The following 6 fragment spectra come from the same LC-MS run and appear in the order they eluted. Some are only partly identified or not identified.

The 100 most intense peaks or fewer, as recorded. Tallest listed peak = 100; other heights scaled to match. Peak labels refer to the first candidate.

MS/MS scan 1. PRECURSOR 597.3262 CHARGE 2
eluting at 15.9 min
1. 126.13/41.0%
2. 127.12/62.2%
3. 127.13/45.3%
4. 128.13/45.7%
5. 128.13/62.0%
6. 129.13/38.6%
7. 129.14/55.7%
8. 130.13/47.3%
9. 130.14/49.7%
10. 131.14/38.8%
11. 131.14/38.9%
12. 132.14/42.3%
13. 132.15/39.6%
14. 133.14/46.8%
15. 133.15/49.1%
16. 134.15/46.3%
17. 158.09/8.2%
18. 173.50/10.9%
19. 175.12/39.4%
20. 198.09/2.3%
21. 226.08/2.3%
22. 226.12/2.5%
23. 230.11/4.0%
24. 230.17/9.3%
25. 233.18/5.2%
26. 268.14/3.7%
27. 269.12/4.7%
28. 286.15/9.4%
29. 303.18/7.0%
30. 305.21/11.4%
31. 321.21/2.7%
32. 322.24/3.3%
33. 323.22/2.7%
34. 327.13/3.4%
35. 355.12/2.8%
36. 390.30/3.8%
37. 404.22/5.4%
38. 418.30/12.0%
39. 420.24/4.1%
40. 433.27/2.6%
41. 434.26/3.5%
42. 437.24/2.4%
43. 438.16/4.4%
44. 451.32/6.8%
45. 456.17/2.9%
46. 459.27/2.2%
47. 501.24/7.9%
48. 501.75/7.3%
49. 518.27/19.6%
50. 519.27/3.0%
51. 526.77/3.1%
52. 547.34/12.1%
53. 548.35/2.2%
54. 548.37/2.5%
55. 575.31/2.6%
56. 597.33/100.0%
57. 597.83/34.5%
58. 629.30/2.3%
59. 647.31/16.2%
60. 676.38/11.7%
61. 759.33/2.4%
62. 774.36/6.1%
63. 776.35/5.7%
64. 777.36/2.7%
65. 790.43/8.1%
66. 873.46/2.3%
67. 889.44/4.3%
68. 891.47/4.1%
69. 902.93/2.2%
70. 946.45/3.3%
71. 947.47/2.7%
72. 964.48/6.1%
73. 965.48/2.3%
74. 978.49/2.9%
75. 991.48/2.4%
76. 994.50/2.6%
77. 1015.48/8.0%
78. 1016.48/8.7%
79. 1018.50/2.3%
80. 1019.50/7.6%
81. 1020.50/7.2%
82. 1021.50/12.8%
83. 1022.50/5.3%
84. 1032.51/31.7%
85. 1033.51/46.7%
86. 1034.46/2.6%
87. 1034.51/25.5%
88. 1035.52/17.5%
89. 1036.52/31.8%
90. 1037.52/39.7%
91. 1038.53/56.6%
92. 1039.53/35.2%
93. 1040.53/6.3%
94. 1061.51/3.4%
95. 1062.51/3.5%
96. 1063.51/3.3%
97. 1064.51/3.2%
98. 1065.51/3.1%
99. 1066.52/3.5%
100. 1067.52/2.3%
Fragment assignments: 175.12 y1 +R; 303.18 y2 +Q; 404.22 y3 +T; 518.27 y4 +N; 647.31 y5 +E; 776.35 y6 +E; 418.30 b1 +[+304.2071]-L; 547.34 b2 +E; 676.38 b3 +E; 790.43 b4 +N; 891.47 b5 +T; 158.09 y1-NH3; 286.15 y2-NH3; 501.24 y4-NH3; 629.30 y5-H2O; 759.33 y6-NH3; 873.46 b5-H2O; 390.30 a1; 597.33 precursor²⁺; 305.21 cleaved tag; 126.13 reporter ion; 127.12 reporter ion; 127.13 reporter ion; 128.13 reporter ion; 128.13 reporter ion; 129.13 reporter ion; 129.14 reporter ion; 130.13 reporter ion; 130.14 reporter ion; 131.14 reporter ion; 131.14 reporter ion; 132.14 reporter ion; 132.15 reporter ion; 133.14 reporter ion; 133.15 reporter ion; 134.15 reporter ion; 519.27 y4 M+1; 548.35 b2 M+1; 597.83 precursor²⁺ M+1; 777.36 y6 M+1
Top candidate: [+304.2071]-LEENTQR
ID confidence: 0.90
Elemental formula: C43[13C]7H85N13[15N]2O18; Calculated monoisotopic mass: 1192.6373 Da; Taxon: Rattus norvegicus

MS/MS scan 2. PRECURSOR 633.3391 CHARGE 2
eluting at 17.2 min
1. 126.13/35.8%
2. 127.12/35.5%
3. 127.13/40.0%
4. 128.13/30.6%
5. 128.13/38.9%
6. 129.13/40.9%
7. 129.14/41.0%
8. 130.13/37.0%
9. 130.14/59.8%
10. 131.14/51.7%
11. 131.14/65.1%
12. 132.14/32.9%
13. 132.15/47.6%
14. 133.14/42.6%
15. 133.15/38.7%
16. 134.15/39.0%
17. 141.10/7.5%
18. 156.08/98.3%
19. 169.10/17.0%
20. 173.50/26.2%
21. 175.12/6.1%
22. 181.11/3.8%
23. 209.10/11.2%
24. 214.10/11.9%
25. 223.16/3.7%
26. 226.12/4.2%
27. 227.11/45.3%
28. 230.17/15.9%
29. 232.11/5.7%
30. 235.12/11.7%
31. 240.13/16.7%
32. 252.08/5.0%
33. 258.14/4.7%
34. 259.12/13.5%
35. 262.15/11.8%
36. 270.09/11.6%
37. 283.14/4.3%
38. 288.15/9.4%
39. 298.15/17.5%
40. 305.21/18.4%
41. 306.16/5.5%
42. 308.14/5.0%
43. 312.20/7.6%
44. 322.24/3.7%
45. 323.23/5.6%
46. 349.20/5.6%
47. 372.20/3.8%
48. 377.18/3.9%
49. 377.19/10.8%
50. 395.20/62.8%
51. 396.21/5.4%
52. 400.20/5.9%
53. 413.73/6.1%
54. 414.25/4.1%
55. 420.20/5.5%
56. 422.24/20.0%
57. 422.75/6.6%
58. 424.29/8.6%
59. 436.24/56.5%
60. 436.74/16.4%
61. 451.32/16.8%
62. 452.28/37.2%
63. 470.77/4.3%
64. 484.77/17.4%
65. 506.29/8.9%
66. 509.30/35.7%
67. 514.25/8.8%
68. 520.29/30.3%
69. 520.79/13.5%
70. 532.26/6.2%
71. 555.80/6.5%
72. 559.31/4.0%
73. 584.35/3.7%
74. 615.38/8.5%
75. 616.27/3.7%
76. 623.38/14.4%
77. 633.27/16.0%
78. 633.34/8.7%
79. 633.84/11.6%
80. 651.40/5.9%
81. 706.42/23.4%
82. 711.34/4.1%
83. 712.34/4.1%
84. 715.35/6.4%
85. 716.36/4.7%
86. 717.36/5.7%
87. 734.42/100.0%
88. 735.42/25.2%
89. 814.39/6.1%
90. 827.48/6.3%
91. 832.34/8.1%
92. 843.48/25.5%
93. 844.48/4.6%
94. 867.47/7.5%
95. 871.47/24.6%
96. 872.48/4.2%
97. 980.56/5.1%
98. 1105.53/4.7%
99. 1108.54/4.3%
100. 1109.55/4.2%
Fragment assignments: 175.12 y1 +R; 532.26 y4 +GWN; 814.39 y7 +GPQ; 452.28 b1 +[+304.2071]-F; 509.30 b2 +G; 734.42 b4 +PQ; 514.25 y4-H2O; 424.29 a1; 706.42 a4; 633.34 precursor²⁺; 305.21 cleaved tag; 126.13 reporter ion; 127.12 reporter ion; 127.13 reporter ion; 128.13 reporter ion; 128.13 reporter ion; 129.13 reporter ion; 129.14 reporter ion; 130.13 reporter ion; 130.14 reporter ion; 131.14 reporter ion; 131.14 reporter ion; 132.14 reporter ion; 132.15 reporter ion; 133.14 reporter ion; 133.15 reporter ion; 134.15 reporter ion; 633.84 precursor²⁺ M+1; 735.42 b4 M+1
Top candidate: [+304.2071]-FGPQGWNR
ID confidence: 0.25

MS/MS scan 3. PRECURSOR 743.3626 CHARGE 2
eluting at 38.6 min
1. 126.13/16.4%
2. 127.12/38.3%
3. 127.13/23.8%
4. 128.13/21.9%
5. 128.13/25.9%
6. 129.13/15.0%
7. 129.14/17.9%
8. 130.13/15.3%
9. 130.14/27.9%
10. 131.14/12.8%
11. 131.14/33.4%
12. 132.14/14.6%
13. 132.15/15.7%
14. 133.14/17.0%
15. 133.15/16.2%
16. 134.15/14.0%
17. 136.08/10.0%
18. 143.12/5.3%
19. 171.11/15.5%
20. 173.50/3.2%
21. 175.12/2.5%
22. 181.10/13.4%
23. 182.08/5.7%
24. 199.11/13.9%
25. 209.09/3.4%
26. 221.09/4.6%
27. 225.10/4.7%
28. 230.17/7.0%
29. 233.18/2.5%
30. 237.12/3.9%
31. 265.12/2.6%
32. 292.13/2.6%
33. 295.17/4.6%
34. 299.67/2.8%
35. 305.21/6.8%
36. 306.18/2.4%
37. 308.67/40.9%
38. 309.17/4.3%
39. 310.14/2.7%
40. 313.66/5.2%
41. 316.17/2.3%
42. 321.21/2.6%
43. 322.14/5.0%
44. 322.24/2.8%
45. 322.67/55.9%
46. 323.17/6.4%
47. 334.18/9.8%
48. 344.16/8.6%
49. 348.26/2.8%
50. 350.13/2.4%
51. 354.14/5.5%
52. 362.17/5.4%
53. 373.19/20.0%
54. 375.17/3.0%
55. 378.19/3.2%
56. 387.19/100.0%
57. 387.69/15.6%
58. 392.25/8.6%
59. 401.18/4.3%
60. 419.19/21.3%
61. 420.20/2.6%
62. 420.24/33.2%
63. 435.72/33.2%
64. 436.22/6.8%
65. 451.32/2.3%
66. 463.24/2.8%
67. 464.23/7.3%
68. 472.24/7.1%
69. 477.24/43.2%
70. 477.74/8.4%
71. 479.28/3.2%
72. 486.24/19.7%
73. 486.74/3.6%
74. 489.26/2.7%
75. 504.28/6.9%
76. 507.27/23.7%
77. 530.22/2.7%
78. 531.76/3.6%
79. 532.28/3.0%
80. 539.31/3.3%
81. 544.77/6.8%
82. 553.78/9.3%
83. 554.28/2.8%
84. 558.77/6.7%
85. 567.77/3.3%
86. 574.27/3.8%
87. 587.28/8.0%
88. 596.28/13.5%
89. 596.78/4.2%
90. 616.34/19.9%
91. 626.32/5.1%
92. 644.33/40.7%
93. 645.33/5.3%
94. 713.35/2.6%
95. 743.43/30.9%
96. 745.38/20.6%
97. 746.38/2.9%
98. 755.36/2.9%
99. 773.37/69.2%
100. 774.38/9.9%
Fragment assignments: 182.08 y1 +Y; 295.17 y2 +I; 713.35 y6; 420.24 b1 +[+304.2071]-D; 507.27 b2 +S; 644.33 b3 +H; 773.37 b4 +E; 435.72 b5²⁺ +P; 486.24 b6²⁺ +T; 567.77 b7²⁺ +Y; 596.28 b8²⁺ +G; 334.18 y3-H2O; 489.26 b2-H2O; 626.32 b3-H2O; 755.36 b4-H2O; 477.24 b6-H2O²⁺; 558.77 b7-H2O²⁺; 587.28 b8-H2O²⁺; 392.25 a1; 479.28 a2; 616.34 a3; 745.38 a4; 143.12 internal GI-CO; 171.11 internal GI; 181.10 internal PT-H2O; 199.11 internal PT; 221.09 internal YG; 225.10 internal SH; 237.12 internal TY-CO; 265.12 internal TY; 322.14 internal TYG; 344.16 internal PTY-H2O; 354.14 internal SHE; 362.17 internal PTY; 419.19 internal PTYG; 532.28 internal PTYGI; 136.08 imm Y; 305.21 cleaved tag; 126.13 reporter ion; 127.12 reporter ion; 127.13 reporter ion; 128.13 reporter ion; 128.13 reporter ion; 129.13 reporter ion; 129.14 reporter ion; 130.13 reporter ion; 130.14 reporter ion; 131.14 reporter ion; 131.14 reporter ion; 132.14 reporter ion; 132.15 reporter ion; 133.14 reporter ion; 133.15 reporter ion; 134.15 reporter ion; 420.20 internal PTYG M+1; 436.22 b5²⁺ M+1; 477.74 b6-H2O²⁺ M+1; 486.74 b6²⁺ M+1; 596.78 b8²⁺ M+1; 645.33 b3 M+1; 746.38 a4 M+1; 774.38 b4 M+1
Top candidate: [+304.2071]-DSHEPTYGIY
ID confidence: 0.98
Elemental formula: C61[13C]7H97N13[15N]2O22; Calculated monoisotopic mass: 1484.7108 Da; Taxon: Rattus norvegicus

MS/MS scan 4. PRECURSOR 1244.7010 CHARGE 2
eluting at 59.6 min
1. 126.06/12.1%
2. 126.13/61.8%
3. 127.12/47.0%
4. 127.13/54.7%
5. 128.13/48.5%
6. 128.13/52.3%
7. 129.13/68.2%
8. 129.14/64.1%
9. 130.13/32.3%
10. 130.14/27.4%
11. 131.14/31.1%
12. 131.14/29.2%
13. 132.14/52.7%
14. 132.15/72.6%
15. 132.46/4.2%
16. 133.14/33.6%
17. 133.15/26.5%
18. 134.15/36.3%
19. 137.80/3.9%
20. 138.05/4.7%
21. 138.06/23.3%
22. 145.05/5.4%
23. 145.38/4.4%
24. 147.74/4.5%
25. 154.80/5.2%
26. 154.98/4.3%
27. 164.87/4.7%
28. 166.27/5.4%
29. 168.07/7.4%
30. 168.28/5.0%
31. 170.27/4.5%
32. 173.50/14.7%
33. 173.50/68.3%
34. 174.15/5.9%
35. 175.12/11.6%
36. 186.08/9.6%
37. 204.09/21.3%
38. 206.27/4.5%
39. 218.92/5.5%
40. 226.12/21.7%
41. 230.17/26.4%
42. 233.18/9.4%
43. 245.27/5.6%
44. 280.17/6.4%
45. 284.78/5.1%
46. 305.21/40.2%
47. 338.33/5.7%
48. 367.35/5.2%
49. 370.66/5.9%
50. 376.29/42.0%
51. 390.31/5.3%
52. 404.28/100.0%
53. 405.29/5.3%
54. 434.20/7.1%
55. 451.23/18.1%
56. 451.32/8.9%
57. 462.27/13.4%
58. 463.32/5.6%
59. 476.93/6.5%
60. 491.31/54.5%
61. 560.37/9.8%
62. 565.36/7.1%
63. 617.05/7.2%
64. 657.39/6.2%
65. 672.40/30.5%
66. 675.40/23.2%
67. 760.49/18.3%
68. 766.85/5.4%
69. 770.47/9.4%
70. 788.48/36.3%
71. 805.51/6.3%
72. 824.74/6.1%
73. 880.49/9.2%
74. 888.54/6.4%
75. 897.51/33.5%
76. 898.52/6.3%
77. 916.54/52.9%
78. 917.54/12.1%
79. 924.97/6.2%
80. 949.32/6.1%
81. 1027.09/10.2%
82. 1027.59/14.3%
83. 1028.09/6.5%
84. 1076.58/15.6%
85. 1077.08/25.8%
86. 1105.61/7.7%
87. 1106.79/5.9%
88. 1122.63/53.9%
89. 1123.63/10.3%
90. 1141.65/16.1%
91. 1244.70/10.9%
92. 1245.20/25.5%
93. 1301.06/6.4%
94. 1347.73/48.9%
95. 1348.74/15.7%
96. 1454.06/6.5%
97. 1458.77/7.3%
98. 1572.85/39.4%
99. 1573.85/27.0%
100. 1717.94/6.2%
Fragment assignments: 175.12 y1 +R; 462.27 y4 +SLS; 672.40 y6 +PI; 897.51 y8 +PQ; 1122.63 y10 +PQ; 1347.73 y12 +PQ; 1572.85 y14 +PQ; 404.28 b1 +[+304.2071]-V; 491.31 b2 +S; 675.40 b4 +PS; 788.48 b5 +I; 916.54 b6 +Q; 1141.65 b8 +PQ; 880.49 y8-NH3; 1105.61 y10-NH3; 1458.77 y13-NH3; 657.39 b4-H2O; 770.47 b5-H2O; 376.29 a1; 463.32 a2; 560.37 a3; 760.49 a5; 888.54 a6; 1244.70 precursor²⁺; 226.12 internal QP; 451.23 internal QPQP; 305.21 cleaved tag; 126.13 reporter ion; 127.12 reporter ion; 127.13 reporter ion; 128.13 reporter ion; 128.13 reporter ion; 129.13 reporter ion; 129.14 reporter ion; 130.13 reporter ion; 130.14 reporter ion; 131.14 reporter ion; 131.14 reporter ion; 132.14 reporter ion; 132.15 reporter ion; 133.14 reporter ion; 133.15 reporter ion; 134.15 reporter ion; 405.29 b1 M+1; 898.52 y8 M+1; 917.54 b6 M+1; 1123.63 y10 M+1; 1245.20 precursor²⁺ M+1; 1348.74 y12 M+1; 1573.85 y14 M+1
Top candidate: [+304.2071]-VSPSIQPQPQPQPQPISLSR
ID confidence: 0.95
Elemental formula: C104[13C]7H183N29[15N]2O33; Calculated monoisotopic mass: 2487.3770 Da

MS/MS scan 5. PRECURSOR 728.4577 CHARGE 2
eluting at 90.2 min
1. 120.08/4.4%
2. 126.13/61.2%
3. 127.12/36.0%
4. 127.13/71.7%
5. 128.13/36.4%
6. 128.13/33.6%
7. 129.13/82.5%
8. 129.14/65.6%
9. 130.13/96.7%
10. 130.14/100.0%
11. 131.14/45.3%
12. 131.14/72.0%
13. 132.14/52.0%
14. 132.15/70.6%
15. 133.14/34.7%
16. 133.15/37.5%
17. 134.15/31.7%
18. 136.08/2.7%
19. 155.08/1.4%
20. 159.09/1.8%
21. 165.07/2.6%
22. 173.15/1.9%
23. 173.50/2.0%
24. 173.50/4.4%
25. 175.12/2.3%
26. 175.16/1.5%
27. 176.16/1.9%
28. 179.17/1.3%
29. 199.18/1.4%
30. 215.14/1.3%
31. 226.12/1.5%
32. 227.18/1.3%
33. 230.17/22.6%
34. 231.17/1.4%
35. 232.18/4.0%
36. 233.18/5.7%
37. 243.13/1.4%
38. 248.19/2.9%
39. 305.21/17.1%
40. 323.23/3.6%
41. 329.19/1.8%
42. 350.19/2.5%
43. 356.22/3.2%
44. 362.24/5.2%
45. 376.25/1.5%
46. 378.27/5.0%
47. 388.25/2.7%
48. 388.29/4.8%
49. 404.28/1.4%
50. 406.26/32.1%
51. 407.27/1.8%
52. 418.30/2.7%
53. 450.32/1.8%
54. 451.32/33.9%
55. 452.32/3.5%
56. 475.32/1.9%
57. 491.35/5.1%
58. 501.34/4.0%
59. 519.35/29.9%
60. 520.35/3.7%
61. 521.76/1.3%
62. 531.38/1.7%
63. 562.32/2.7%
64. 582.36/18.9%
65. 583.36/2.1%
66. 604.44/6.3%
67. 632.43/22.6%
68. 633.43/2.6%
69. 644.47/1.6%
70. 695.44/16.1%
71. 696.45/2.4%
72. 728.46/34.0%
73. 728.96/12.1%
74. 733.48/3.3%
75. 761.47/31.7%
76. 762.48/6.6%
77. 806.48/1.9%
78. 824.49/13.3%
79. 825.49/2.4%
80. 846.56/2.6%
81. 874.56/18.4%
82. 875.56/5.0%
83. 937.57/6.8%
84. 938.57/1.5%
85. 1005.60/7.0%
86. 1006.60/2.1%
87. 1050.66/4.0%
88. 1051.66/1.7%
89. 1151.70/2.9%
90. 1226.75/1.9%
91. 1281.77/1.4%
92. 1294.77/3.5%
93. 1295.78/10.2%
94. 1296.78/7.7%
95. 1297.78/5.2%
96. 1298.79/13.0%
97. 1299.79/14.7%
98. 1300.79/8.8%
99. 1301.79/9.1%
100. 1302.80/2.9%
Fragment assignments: 451.32 y1 +K[+304.2071]; 582.36 y2 +M; 695.44 y3 +L; 824.49 y4 +E; 937.57 y5 +I; 418.30 b1 +[+304.2071]-L; 519.35 b2 +T; 632.43 b3 +I; 761.47 b4 +E; 874.56 b5 +L; 1005.60 b6 +M; 806.48 y4-H2O; 501.34 b2-H2O; 491.35 a2; 604.44 a3; 733.48 a4; 846.56 a5; 728.46 precursor²⁺; 215.14 internal TI; 243.13 internal IE; 356.22 internal IEL; 305.21 cleaved tag; 126.13 reporter ion; 127.12 reporter ion; 127.13 reporter ion; 128.13 reporter ion; 128.13 reporter ion; 129.13 reporter ion; 129.14 reporter ion; 130.13 reporter ion; 130.14 reporter ion; 131.14 reporter ion; 131.14 reporter ion; 132.14 reporter ion; 132.15 reporter ion; 133.14 reporter ion; 133.15 reporter ion; 134.15 reporter ion; 452.32 y1 M+1; 520.35 b2 M+1; 583.36 y2 M+1; 633.43 b3 M+1; 696.45 y3 M+1; 728.96 precursor²⁺ M+1; 762.48 b4 M+1; 825.49 y4 M+1; 875.56 b5 M+1; 938.57 y5 M+1; 1006.60 b6 M+1
Top candidate: [+304.2071]-LTIELMK[+304.2071]
ID confidence: 0.90
Elemental formula: C54[13C]14H120N10[15N]4O17S; Calculated monoisotopic mass: 1454.9028 Da

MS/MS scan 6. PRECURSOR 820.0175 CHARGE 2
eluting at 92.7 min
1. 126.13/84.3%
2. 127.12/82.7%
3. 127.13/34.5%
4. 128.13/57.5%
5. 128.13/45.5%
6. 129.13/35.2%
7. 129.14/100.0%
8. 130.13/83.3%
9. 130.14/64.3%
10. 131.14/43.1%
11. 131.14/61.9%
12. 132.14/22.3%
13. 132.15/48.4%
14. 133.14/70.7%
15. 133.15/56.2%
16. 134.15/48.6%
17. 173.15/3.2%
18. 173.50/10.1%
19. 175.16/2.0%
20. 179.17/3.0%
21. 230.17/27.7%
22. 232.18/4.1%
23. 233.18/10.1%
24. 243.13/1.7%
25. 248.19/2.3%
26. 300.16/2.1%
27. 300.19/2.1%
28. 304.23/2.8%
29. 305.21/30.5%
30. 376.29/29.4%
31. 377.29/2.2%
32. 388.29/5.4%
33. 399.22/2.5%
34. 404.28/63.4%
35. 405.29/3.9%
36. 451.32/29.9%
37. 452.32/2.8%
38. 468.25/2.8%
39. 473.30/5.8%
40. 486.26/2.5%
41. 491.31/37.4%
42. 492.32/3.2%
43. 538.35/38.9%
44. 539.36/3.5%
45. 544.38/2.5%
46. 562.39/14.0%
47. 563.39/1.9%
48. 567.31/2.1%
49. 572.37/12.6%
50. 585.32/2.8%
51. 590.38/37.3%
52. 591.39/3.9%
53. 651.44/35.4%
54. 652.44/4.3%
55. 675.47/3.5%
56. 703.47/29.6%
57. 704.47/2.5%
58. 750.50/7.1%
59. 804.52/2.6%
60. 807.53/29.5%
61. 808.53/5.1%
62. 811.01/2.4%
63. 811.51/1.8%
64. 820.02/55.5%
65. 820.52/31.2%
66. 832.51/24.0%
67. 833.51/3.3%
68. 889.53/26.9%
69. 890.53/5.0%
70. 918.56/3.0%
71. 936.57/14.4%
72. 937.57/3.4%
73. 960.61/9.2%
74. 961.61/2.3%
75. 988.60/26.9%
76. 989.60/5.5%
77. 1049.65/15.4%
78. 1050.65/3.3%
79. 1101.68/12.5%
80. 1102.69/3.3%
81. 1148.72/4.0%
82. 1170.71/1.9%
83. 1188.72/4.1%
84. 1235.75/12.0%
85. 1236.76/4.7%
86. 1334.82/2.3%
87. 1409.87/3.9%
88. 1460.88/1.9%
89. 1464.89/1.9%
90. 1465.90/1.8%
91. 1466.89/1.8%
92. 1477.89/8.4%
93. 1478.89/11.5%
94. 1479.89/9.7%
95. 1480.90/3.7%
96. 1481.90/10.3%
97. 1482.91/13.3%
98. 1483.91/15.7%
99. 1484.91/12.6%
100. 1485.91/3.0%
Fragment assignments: 451.32 y1 +K[+304.2071]; 538.35 y2 +S; 651.44 y3 +I; 750.50 y4 +V; 807.53 y5 +G; 1049.65 y7 +EI; 590.38 b3 +[+304.2071]-ITA; 832.51 b5 +EI; 889.53 b6 +G; 988.60 b7 +V; 1101.68 b8 +I; 1188.72 b9 +S; 572.37 b3-H2O; 1170.71 b9-H2O; 562.39 a3; 804.52 a5; 960.61 a7; 811.01 precursor-H2O²⁺; 820.02 precursor²⁺; 243.13 internal EI; 300.16 internal EIG; 300.19 internal VIS; 399.22 internal EIGV; 305.21 cleaved tag; 126.13 reporter ion; 127.12 reporter ion; 127.13 reporter ion; 128.13 reporter ion; 128.13 reporter ion; 129.13 reporter ion; 129.14 reporter ion; 130.13 reporter ion; 130.14 reporter ion; 131.14 reporter ion; 131.14 reporter ion; 132.14 reporter ion; 132.15 reporter ion; 133.14 reporter ion; 133.15 reporter ion; 134.15 reporter ion; 452.32 y1 M+1; 539.36 y2 M+1; 563.39 a3 M+1; 591.39 b3 M+1; 652.44 y3 M+1; 808.53 y5 M+1; 811.51 precursor-H2O²⁺ M+1; 820.52 precursor²⁺ M+1; 833.51 b5 M+1; 890.53 b6 M+1; 961.61 a7 M+1; 989.60 b7 M+1; 1050.65 y7 M+1; 1102.69 b8 M+1
Top candidate: [+304.2071]-ITAEIGVISK[+304.2071]
ID confidence: 0.65
Also possible: [+304.2071]-ITEAIGVISK[+304.2071] - 0.05
These differ by one swap of neighbours.

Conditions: The biological material was derived from Rattus norvegicus. The sample: material: whole brain. Proteolytic enzyme: trypsin. Acquisition details: instrument Orbitrap Fusion, fragmentation HCD.